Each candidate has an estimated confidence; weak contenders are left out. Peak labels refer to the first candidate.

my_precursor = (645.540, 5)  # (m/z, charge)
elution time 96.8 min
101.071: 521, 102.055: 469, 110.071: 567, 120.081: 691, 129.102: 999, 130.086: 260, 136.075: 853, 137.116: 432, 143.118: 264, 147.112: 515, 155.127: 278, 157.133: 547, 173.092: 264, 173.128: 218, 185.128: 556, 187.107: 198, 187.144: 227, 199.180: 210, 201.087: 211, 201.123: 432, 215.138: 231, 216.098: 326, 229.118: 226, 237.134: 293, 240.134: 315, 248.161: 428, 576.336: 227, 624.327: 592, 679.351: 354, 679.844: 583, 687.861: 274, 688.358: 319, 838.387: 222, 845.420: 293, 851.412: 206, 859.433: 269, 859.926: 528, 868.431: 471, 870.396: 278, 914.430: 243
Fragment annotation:
y1 +K	147.112
y2 +T	248.161
y5 +NTL	576.336
y11^2	624.327
y12^2 +Q	688.358
y15^2 +DDL	859.926
b15^2	868.431
y1-H2O	129.102
y1-NH3	130.086
y12-H2O^2	679.351
y12-NH3^2	679.844
y15-NH3^2	851.412
b2-H2O	240.134
b12-H2O^2	687.861
b15-H2O^2	859.433
a1	102.055
int(AL-CO)	157.133
int(EA-CO)	173.092
int(AL)	185.128
int(TL-CO)	187.144
int(EA)	201.087
int(LD-CO)	201.123
int(TL)	215.138
int(NT)	216.098
int(LD)	229.118
Q immonium	101.071
H immonium	110.071
Putative peptide: EKKALQEAHQQTLDDLQAEEDKVNTLTK (prob. 0.90)
Mods: none
Theoretical neutral mass: 3222.6368 Da
Explained intensity: 71%
Precursor neutral mass: 3222.664 Da
Residues whose order the peaks leave open: E1-L13, A18-V23, N24-L26

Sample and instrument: Organism of origin: Homo sapiens. Experimental condition: material: breast tumour tissue (FFPE) spiked with super-SILAC mix. Protease: trypsin. Fragmentation = HCD.